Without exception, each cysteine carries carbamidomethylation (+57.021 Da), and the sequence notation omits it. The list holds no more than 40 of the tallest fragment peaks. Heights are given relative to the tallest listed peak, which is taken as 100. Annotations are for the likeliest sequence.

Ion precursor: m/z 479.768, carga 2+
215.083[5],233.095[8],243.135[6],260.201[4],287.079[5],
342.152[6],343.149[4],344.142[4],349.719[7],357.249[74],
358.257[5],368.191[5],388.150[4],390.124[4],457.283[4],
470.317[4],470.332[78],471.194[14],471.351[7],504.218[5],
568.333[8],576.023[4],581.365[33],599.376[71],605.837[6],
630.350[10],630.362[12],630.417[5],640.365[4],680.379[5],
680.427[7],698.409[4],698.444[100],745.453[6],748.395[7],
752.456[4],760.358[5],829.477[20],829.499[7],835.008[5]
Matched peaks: y2 260.201, y3 357.249, y4 470.332, y5 599.376, y6 698.444, y7 829.477, y5-H2O 581.365, y6-H2O 680.427, b3-H2O 342.152, b4-H2O 471.194, a2 233.095, internal EL 243.135
Match: EMVELPLK (0.99)
Modifications: none | Molecular formula: C43H75N9O13S | Monoisotopic mass: 957.5205 Da | Backbone bonds with an ion: 6 of 7 | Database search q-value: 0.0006 | Order not fixed by the main ion series: L7-K8

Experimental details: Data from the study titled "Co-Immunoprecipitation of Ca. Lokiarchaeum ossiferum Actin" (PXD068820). The biological source of the sample is Candidatus Lokiarchaeum ossiferum. Sample conditions: material: formaldehyde-crosslinked cell lysate; treatment: anti-Lokiactin antibody pull-down; extract: immunoprecipitation, on-bead digest. Digestion of the proteins employed trypsin. For these measurements the instrument was timsTOF HT.